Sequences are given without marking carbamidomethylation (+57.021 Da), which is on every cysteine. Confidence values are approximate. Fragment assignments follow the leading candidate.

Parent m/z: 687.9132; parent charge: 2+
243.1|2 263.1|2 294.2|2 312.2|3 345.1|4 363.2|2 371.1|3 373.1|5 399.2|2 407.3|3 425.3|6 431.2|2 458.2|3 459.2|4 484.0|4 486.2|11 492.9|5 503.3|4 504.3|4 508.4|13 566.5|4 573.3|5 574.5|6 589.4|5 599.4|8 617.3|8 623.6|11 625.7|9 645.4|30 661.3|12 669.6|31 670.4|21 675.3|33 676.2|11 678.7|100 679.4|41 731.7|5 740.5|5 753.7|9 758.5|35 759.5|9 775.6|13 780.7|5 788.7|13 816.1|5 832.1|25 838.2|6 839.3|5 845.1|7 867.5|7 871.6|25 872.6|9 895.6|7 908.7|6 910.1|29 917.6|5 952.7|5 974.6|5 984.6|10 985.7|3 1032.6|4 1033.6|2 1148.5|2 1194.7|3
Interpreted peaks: 294.2 y(2) | 363.2 a(4) | 373.1 b(4)-H2O | 407.3 y(3) | 486.2 b(5)-H2O | 492.9 y(8)++ | 504.3 b(5) | 508.4 y(4) | 566.5 y(9)++ | 599.4 b(6)-H2O | 617.3 b(6) | 623.6 y(11)++ | 645.4 y(5) | 678.7 prec-H2O++ | 740.5 y(6)-H2O | 758.5 y(6) | 759.5 y(6) iso1 | 867.5 b(8) | 871.6 y(7) | 872.6 y(7) iso1 | 984.6 y(8) | 985.7 y(8) iso1 | 1194.7 b(11)
Call: EGGFLLLHTLLR(+6) [99%]
Modifications: a heavy SILAC label on R12
Matched intensity: 46%
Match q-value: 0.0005
Source protein: Fatty acid synthase (FASN, P49327)
Residues: 1338-1349
Order not shown by the fragments: none

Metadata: Species sampled: Homo sapiens. The study searches for cellular proteins that bind the interferon-induced antiviral protein MX2 in human 293T cells. Tagged MX2, MX1, the MX2 R11-13A mutant, GFP or GFP fused to the MX2 amino-terminal domain, or empty vector were over-expressed in cells labelled by 3-plex SILAC, affinity purified, pooled and compared by binding protein ratios. The protein sample was treated with trypsin for digestion. Analysis was carried out on LTQ Orbitrap Velos. Expect fragment mass errors of up to 0.5 m/z.